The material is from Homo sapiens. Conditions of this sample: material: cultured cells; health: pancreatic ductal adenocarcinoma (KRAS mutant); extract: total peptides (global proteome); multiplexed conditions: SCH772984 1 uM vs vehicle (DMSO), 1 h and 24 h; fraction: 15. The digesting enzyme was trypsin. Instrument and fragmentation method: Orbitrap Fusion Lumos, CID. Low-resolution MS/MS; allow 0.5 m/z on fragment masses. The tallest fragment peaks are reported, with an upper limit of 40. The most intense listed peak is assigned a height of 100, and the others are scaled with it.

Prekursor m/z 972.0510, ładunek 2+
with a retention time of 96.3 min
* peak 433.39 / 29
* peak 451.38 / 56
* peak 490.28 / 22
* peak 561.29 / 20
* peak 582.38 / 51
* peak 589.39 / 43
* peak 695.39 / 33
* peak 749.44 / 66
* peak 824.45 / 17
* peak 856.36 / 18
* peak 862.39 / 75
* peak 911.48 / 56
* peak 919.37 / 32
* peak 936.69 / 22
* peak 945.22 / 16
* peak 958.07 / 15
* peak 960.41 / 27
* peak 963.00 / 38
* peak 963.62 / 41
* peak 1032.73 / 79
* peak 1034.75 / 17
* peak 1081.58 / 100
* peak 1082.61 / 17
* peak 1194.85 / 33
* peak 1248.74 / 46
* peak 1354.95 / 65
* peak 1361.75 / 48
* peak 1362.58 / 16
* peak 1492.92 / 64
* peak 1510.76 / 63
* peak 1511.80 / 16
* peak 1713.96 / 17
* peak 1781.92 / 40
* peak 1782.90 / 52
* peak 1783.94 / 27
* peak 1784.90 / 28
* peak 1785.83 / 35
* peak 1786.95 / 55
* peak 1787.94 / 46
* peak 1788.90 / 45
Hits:
- [TMTpro]-QGVC[Carbamidomethyl]IGLSEIMK[TMTpro] (0.99)
Chemical formula: C72[13C]14H149N17[15N]4O24S2
Precursor error: -0.1 ppm
Explained intensity: 68%
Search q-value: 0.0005
Observed mass: 1942.087 Da
Order not shown by the fragments: none
Ions assigned: b1+ = 433.39; y1+ = 451.38; b2+ = 490.28; a3+ = 561.29; y2+ = 582.38; b3+ = 589.39; y3+ = 695.39; b4+ = 749.44; y4+ = 824.45; b5+ = 862.39; y5+ = 911.48; b6+ = 919.37; precursor-H2O++ = 963.00; b7+ = 1032.73; y7+ = 1081.58; y7+ isotope = 1082.61; y8+ = 1194.85; b9+ = 1248.74; y9+ = 1354.95; b10+ = 1361.75; b10+ isotope = 1362.58; b11+ = 1492.92; y11+ = 1510.76; y11+ isotope = 1511.80